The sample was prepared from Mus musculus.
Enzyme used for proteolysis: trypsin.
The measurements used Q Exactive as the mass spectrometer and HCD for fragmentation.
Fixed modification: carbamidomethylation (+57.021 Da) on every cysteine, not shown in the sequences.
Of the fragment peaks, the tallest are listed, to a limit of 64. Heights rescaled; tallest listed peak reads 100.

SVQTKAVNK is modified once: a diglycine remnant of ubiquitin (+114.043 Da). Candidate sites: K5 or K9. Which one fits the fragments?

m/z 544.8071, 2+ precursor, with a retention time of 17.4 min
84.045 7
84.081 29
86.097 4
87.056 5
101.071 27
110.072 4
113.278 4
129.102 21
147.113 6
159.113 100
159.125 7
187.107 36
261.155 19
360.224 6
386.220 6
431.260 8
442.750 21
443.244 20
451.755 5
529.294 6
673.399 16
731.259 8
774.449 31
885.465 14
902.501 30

The modification is located at K5, i.e. SVQTK[+114.0429]AVNK. Agreement with y1 at 147.113, y3 at 360.224 and y4 at 431.260 is found for K5 but not for K9.

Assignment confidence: confident, 99%
Fragment assignments: y1 = 147.113 | y2 = 261.155 | y3 = 360.224 | y4 = 431.260 | y5 = 673.399 | y6 = 774.449 | y7 = 902.501 | y7(2+) = 451.755 | b2 = 187.107 | y1-18 = 129.102 | y7-18(2+) = 442.750 | y7-17(2+) = 443.244 | a2 = 159.113 | immonium Q-17 = 84.045 | immonium K-17 = 84.081 | immonium N = 87.056 | immonium Q = 101.071